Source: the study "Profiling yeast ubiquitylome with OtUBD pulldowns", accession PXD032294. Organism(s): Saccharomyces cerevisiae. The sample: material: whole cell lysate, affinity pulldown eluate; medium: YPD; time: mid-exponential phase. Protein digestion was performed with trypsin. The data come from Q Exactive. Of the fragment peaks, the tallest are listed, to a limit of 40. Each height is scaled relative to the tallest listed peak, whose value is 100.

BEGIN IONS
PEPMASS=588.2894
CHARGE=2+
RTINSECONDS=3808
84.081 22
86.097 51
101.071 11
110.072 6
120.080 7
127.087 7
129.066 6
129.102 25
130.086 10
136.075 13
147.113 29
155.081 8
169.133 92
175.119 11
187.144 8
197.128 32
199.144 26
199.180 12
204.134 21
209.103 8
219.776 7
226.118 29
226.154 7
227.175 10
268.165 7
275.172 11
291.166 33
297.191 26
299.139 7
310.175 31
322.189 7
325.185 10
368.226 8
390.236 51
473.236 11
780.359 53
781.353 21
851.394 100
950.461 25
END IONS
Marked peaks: K-NH3 immonium (84.08); a(2) (101.07); b(2) (129.07); y(1)-H2O (129.10); y(1)-NH3 (130.09); Y immonium (136.08); y(1) (147.11); b(3) (226.12); int PVA (268.17); a(4) (297.19); y(2) (310.18); b(4) (325.19); y(3) (473.24); y(6) (780.36); y(7) (851.39); y(8) (950.46)
Suggested sequence: AGPVAGSYYYK
How sure: confident, 99%
Could also be: none found
Modified residues: none; Molecular formula: C56H78N12O16; Calculated mass: 1174.5659 Da; Precursor error: -1.4 ppm; Explained intensity: 48%; Cleavages seen: 7 of 10; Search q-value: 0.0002; Taxon: Saccharomyces cerevisiae; Order not shown by the fragments: A1-G2, G6-Y8